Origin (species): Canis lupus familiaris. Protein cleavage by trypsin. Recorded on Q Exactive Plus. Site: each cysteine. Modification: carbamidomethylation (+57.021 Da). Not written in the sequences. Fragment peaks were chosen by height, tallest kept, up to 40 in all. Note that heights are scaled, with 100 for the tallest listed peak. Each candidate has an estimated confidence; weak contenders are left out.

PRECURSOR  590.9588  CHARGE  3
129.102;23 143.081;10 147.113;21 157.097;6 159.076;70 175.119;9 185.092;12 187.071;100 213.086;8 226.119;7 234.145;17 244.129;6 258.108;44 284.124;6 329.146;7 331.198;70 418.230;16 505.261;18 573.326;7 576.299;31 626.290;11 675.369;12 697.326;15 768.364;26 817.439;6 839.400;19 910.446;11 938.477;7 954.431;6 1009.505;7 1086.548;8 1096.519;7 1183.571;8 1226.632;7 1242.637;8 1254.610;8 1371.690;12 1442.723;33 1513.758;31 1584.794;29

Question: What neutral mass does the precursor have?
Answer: 1769.855 Da, the result of (m/z minus 1.00728) times 3.

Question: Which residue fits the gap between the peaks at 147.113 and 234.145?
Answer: Observed difference: 87.032. Matching residue: serine (S). Residue mass: 87.032.

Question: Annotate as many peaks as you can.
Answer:
| m/z | ion |
|---|---|
| 147.113 | y1 |
| 234.145 | y2 |
| 331.198 | y3 |
| 418.230 | y4 |
| 505.261 | y5 |
| 576.299 | y6 |
| 675.369 | y7 |
| 817.439 | y9 |
| 1086.548 | y12 |
| 1242.637 | y13 |
| 1371.690 | y14 |
| 1442.723 | y15 |
| 1513.758 | y16 |
| 1584.794 | y17 |
| 187.071 | b2 |
| 258.108 | b3 |
| 329.146 | b4 |
| 839.400 | b9 |
| 954.431 | b10 |
| 129.102 | y1-18 |
| 157.097 | y3-18(2+) |
| 244.129 | y5-18(2+) |
| 159.076 | a2 |
| 143.081 | int AA |
| 185.092 | int SP |

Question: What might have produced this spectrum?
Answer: GEAAAERPGDAAVASSPSK, 0.99

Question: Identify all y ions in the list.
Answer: y1, y2, y3, y4, y5, y6, y7, y9, y12, y13, y14, y15, y16 and y17.

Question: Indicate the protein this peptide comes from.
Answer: Myristoylated alanine-rich C-kinase substrate (A0A8C0MB33), residues 12 to 30; number of other genes with the same peptide: 1.